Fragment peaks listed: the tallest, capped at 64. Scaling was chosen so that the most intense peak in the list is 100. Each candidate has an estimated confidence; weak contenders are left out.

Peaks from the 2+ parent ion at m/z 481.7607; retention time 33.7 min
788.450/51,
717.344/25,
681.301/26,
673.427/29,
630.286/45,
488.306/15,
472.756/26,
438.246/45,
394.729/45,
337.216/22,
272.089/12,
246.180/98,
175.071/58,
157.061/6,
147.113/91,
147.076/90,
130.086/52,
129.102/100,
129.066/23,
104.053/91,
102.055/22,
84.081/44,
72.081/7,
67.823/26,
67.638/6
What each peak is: 147.113 is y_1 | 246.180 is y_2 | 488.306 is y_4 | 673.427 is y_6 | 337.216 is y_6++ | 788.450 is y_7 | 394.729 is y_7++ | 438.246 is y_8++ | 175.071 is b_2 | 717.344 is b_7 | 129.102 is y_1-H2O | 130.086 is y_1-NH3 | 157.061 is b_2-H2O | 272.089 is b_3-H2O | 147.076 is a_2 | 472.756 is p-H2O++ | 72.081 is Imm-V | 84.081 is Imm-K-NH3 | 102.055 is Imm-E
Match: SSDGKLEVK
Chance of being right: 99%
Mods: none
Chemical formula: C40H71N11O16
Monoisotopic mass: 961.5080 Da
Matched intensity: 79%
Cleavages seen: 6 of 8
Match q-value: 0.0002
Protein's organism: Pseudomonas putida
Residues whose order the peaks leave open: G4-K5, L6-E7

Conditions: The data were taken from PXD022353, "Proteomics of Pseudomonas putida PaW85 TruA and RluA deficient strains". The analysed material came from Pseudomonas putida KT2440. Experimental condition: strain: PaW85 (KT2440 isogenic); material: whole cells; genotype: wild type; medium: M9 glucose + casamino acids; time: mid-log phase. Protease used: trypsin. MS instrument: LTQ Orbitrap XL.